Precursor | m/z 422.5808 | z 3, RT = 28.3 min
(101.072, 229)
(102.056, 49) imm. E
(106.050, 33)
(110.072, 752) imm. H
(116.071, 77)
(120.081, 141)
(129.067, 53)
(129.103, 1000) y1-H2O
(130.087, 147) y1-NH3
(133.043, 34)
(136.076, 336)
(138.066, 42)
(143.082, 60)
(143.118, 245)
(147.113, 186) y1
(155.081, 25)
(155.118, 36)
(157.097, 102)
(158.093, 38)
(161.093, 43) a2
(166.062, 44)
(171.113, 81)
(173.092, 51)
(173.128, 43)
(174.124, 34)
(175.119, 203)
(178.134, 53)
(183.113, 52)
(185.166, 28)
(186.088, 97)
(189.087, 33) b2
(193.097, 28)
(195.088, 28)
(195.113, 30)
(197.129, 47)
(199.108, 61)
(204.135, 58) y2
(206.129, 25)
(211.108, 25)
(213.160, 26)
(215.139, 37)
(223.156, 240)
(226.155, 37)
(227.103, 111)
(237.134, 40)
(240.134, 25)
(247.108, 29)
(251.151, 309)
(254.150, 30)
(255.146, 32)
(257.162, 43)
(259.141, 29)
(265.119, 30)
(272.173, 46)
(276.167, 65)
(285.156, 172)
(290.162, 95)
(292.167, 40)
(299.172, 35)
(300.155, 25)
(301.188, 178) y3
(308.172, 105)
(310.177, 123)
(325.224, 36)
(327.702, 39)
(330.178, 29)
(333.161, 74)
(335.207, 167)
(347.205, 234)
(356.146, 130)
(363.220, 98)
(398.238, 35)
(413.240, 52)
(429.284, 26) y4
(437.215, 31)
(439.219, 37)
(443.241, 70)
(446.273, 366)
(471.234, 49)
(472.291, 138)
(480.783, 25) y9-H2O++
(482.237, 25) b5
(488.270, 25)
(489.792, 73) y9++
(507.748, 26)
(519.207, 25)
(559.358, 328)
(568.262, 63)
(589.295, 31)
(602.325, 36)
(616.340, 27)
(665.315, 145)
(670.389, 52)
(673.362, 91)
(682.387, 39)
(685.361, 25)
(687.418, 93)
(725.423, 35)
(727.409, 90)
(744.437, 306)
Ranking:
  STVHGIELKPGK 0.90
PTMs: none
Calculated monoisotopic mass: 1264.7139 Da
Precursor mass error: +5.2 ppm
Share of listed intensity explained: 27%
Backbone bonds with an ion: 7 of 11
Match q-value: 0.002
Precursor neutral mass: 1264.721 Da
Stretches of unproven order: S1-T2, H4-G5, I6-L8

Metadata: The proteins underwent trypsin digestion. How were the spectra acquired? On Q Exactive, using HCD.